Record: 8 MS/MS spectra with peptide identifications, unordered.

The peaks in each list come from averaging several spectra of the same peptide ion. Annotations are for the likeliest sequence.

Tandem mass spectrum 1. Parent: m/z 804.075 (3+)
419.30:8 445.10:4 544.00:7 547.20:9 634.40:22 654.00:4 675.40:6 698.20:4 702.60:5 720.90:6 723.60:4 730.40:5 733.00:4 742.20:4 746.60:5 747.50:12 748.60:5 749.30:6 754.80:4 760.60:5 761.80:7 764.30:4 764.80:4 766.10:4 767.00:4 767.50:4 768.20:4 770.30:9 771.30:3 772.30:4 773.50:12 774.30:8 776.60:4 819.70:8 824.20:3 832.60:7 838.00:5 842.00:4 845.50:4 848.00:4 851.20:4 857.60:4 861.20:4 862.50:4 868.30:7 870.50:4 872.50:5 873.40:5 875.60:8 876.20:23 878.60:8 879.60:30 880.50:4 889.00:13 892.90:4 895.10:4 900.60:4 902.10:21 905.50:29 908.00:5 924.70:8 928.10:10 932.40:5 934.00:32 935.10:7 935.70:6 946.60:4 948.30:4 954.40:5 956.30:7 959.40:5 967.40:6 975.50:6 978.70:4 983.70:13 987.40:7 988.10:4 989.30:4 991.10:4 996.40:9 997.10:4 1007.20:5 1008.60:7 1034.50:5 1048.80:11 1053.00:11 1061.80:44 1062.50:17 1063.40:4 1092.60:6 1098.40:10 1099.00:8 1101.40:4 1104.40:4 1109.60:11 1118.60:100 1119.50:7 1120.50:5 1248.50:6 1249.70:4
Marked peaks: 419.30 = y3; 547.20 = y4; 634.40 = y5; 747.50 = y6; 748.60 = y6+i; 773.50 = b8; 819.70 = y14^2; 889.00 = b17^2; 905.50 = y16^2; 934.00 = y17^2; 983.70 = y18^2; 996.40 = b19^2; 1053.00 = b20-18^2; 1062.50 = b20^2; 1099.00 = y20^2; 1109.60 = b21-18^2; 1118.60 = b21^2
Match: TIVMVGDGSFQLTGQEISQMIR (high, 99%)

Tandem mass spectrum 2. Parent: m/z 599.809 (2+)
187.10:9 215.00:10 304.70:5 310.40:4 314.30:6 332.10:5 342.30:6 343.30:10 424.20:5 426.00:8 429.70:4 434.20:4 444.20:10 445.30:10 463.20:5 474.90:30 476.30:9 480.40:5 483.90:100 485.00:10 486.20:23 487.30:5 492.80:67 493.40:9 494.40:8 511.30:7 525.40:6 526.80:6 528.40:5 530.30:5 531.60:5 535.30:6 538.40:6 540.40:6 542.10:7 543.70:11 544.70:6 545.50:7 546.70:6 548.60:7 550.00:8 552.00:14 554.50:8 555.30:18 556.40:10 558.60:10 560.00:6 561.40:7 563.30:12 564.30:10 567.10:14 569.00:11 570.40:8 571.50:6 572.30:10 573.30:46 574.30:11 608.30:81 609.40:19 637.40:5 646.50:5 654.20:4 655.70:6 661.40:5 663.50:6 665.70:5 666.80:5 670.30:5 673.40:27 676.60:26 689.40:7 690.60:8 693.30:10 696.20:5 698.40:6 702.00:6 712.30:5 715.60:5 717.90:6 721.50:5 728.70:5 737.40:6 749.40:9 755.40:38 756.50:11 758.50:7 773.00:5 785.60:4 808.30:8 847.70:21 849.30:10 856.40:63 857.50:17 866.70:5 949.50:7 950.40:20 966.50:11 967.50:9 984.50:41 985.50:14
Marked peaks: 187.10 = a2; 215.00 = b2; 343.30 = b3; 424.20 = y3; 444.20 = b4; 483.90 = y8-18^2; 492.80 = y8^2; 511.30 = y4; 573.30 = b5-18; 608.30 = y5; 609.40 = y5+i; 670.30 = b6-18; 737.40 = y6-18; 755.40 = y6; 756.50 = y6+i; 856.40 = y7; 857.50 = y7+i; 966.50 = y8-18; 984.50 = y8; 985.50 = y8+i
Match: TLQTFPSNYK (high, 99%)

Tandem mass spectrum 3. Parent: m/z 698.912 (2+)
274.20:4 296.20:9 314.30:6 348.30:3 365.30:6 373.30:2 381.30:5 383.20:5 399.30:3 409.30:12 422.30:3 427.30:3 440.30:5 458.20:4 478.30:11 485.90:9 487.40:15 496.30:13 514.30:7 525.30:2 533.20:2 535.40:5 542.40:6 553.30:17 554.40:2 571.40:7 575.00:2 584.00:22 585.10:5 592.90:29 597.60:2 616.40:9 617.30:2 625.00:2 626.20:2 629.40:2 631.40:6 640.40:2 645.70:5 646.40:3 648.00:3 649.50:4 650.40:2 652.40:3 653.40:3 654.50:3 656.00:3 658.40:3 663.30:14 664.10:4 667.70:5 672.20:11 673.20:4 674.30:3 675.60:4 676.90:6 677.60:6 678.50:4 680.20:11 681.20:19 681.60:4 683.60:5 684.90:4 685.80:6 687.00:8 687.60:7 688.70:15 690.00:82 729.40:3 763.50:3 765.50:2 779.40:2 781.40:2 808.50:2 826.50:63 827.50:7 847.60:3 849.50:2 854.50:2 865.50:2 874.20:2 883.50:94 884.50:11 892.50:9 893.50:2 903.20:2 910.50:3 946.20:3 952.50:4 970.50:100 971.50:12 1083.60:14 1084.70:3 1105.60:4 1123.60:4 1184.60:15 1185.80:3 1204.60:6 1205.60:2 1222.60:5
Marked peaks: 274.20 = y2; 296.20 = b3-18; 314.30 = b3; 373.30 = y3; 399.30 = a4; 409.30 = b4-18; 427.30 = b4; 485.90 = y9^2; 487.40 = y4; 496.30 = b5-18; 514.30 = b5; 553.30 = b6-18; 554.40 = b6-18+i; 571.40 = b6; 584.00 = y11-18^2; 592.90 = y11^2; 616.40 = y5; 617.30 = y5+i; 690.00 = p-18^2; 729.40 = y6; 763.50 = b8-18; 781.40 = b8; 808.50 = y7-18; 826.50 = y7; 827.50 = y7+i; 865.50 = y8-18; 883.50 = y8; 884.50 = y8+i; 892.50 = b9-18; 893.50 = b9-18+i; 910.50 = b9; 952.50 = y9-18; 970.50 = y9; 971.50 = y9+i; 1083.60 = y10; 1084.70 = y10+i; 1105.60 = b11-18; 1123.60 = b11; 1184.60 = y11; 1204.60 = b12-18
Match: VLTISGPLENVVR (high, 99%)

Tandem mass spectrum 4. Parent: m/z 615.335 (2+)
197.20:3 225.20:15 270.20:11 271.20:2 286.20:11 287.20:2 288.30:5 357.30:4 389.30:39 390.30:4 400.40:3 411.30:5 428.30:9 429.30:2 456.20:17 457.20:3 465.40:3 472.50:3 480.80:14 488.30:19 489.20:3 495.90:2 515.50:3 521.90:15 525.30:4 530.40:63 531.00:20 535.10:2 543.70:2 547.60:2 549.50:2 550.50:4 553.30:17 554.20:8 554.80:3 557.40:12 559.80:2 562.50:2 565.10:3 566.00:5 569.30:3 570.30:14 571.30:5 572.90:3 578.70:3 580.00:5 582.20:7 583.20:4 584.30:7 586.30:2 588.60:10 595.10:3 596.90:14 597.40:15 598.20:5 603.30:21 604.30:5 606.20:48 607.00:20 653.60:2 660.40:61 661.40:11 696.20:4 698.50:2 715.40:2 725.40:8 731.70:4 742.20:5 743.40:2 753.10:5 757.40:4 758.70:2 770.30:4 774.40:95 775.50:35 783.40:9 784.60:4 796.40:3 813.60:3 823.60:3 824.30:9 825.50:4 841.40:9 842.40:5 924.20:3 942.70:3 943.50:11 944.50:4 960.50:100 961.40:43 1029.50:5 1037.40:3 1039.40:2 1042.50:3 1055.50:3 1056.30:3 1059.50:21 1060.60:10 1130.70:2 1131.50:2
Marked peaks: 270.20 = b3; 288.30 = y2; 389.30 = y3; 390.30 = y3+i; 428.30 = a4; 456.20 = b4; 457.20 = b4+i; 480.80 = y8^2; 488.30 = y4; 489.20 = y4+i; 530.40 = y9^2; 553.30 = b5-17; 554.20 = b5-17+i; 570.30 = b5; 571.30 = b5+i; 586.30 = y5-17; 603.30 = y5; 604.30 = y5+i; 606.20 = p-18^2; 660.40 = y6; 661.40 = y6+i; 725.40 = b7-17; 757.40 = y7-17; 774.40 = y7; 775.50 = y7+i; 824.30 = b8-17; 841.40 = b8; 842.40 = b8+i; 943.50 = y8-17; 944.50 = y8-17+i; 960.50 = y8; 961.40 = y8+i; 1042.50 = y9-17; 1055.50 = b10; 1059.50 = y9; 1060.60 = y9+i
Match: VAVWNGDVTLR (high, 99%)

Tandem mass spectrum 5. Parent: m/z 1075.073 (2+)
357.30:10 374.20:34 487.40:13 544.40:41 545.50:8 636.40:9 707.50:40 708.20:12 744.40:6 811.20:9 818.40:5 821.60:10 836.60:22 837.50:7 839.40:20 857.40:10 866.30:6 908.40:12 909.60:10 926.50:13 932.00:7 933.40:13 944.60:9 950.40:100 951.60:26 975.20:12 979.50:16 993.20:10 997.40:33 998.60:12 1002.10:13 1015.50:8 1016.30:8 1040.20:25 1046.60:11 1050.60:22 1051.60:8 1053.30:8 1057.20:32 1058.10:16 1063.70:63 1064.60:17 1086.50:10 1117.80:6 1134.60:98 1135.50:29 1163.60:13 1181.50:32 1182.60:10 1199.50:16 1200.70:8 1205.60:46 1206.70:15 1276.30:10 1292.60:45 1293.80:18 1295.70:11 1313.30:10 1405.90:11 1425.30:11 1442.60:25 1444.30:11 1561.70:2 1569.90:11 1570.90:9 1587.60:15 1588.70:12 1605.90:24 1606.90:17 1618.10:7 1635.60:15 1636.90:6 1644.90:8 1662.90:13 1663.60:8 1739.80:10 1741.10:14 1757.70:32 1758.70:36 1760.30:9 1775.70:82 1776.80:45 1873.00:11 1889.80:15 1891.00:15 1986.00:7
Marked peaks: 374.20 = y3; 487.40 = y4; 544.40 = y5; 545.50 = y5+i; 707.50 = y6; 744.40 = b7; 836.60 = y7; 837.50 = y7+i; 839.40 = b8-18; 857.40 = b8; 926.50 = b9-18; 933.40 = y8-17; 944.60 = b9; 950.40 = y8; 951.60 = y8+i; 975.20 = y18^2; 997.40 = b10-18; 998.60 = b10-18+i; 1015.50 = b10; 1046.60 = y9-17; 1063.70 = y9; 1064.60 = y9+i; 1086.50 = b11; 1117.80 = y10-17; 1134.60 = y10; 1135.50 = y10+i; 1181.50 = b12-18; 1182.60 = b12-18+i; 1199.50 = b12; 1200.70 = b12+i; 1205.60 = y11; 1206.70 = y11+i; 1292.60 = y12; 1295.70 = b13-18; 1405.90 = y13; 1442.60 = b14; 1605.90 = b15; 1606.90 = b15+i; 1635.60 = y15; 1644.90 = b16-18; 1662.90 = b16; 1775.70 = b17; 1776.80 = b17+i; 1873.00 = b18-17; 1889.80 = b18; 1891.00 = b18+i; 1986.00 = b19-17
Match: TVLTVDDLSAALNEYGINLK (high, 99%)

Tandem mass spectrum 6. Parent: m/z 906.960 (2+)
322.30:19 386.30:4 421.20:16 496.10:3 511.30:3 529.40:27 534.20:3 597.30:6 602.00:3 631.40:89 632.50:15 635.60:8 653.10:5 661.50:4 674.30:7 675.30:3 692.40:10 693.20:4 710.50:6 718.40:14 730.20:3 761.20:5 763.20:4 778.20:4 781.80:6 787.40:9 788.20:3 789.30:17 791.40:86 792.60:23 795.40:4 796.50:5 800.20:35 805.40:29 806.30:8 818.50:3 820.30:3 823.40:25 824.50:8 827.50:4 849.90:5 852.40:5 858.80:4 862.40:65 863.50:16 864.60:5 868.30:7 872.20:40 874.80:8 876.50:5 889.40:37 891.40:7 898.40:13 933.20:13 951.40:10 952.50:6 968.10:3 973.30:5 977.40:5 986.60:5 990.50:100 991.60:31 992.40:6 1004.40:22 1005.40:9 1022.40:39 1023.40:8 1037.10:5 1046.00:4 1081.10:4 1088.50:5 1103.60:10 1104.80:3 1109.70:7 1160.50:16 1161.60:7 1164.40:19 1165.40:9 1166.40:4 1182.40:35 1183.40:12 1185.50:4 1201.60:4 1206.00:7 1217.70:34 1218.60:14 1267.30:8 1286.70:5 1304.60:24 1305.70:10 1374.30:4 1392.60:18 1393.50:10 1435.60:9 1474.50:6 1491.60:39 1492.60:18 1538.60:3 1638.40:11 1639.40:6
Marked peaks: 322.30 = y2; 421.20 = y3; 534.20 = y4; 631.40 = y5; 632.50 = y5+i; 692.40 = b7-18; 718.40 = y13^2; 791.40 = y6; 792.60 = y6+i; 795.40 = a8; 800.20 = y14^2; 805.40 = b8-18; 806.30 = b8-18+i; 823.40 = b8; 824.50 = b8+i; 862.40 = y7; 863.50 = y7+i; 951.40 = b9; 952.50 = b9+i; 990.50 = y8; 991.60 = y8+i; 1004.40 = b10-18; 1022.40 = b10; 1023.40 = b10+i; 1103.60 = y9; 1160.50 = y10; 1161.60 = y10+i; 1164.40 = b11-18; 1182.40 = b11; 1183.40 = b11+i; 1217.70 = y11; 1218.60 = y11+i; 1286.70 = y12-18; 1304.60 = y12; 1305.70 = y12+i; 1392.60 = b13; 1393.50 = b13+i; 1435.60 = y13; 1491.60 = b14; 1492.60 = b14+i
Match: TLYMSGGIQAC[Carbamidomethyl]PIVFR (high, 99%)

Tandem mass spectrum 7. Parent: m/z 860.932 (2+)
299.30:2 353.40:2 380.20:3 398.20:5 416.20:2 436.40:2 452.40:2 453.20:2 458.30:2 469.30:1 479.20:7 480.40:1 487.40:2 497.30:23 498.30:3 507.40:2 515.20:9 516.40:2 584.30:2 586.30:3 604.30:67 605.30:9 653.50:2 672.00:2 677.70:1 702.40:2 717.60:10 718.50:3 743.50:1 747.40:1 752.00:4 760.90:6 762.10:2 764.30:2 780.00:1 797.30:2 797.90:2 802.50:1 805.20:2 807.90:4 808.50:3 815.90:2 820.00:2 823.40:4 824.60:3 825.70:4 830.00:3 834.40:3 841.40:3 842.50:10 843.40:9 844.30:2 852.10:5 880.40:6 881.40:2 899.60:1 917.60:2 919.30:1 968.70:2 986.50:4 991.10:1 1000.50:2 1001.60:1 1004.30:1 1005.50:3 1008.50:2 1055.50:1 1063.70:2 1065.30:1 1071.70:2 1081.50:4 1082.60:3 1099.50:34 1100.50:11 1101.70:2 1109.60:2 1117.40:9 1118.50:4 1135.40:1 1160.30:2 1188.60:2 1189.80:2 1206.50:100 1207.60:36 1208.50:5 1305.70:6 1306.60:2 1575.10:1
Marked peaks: 398.20 = b5-18; 416.20 = b5; 436.40 = y3; 497.30 = b6-18; 498.30 = b6-18+i; 515.20 = b6; 584.30 = a7; 586.30 = y5-18; 604.30 = y5; 605.30 = y5+i; 653.50 = y11^2; 717.60 = y6; 718.50 = y6+i; 760.90 = y14^2; 823.40 = b9-18; 841.40 = b9; 852.10 = p-18^2; 880.40 = y7; 881.40 = y7+i; 986.50 = b10-18; 1008.50 = y8; 1099.50 = b11-18; 1117.40 = b11; 1118.50 = b11+i; 1206.50 = y10; 1207.60 = y10+i; 1305.70 = y11; 1306.60 = y11+i
Match: VTGGTVPTQYIPAC[Carbamidomethyl]EK (high, 99%)

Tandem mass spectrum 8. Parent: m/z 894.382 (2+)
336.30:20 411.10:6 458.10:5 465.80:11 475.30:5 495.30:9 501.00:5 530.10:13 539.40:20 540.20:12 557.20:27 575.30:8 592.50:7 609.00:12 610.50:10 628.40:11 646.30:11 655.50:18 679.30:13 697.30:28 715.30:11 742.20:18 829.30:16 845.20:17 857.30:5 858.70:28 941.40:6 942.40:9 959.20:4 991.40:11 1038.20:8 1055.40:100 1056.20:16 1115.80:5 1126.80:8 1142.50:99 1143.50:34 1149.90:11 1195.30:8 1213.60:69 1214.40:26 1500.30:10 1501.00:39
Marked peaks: 458.10 = b4-18; 495.30 = y4; 557.20 = b5-18; 575.30 = b5; 628.40 = b6-18; 646.30 = b6; 655.50 = y5; 715.30 = b7-18; 742.20 = y6; 829.30 = y7; 1055.40 = y9; 1142.50 = y10; 1143.50 = y10+i; 1195.30 = y11-18; 1213.60 = y11; 1214.40 = y11+i; 1501.00 = y14
Match: TWSTVASPESSC[Carbamidomethyl]NSM[Oxidation]K (high, 99%)

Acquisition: The sample was taken from Schizosaccharomyces pombe. Fragmentation: CID. The fragment scans are low resolution (about ±0.5 m/z).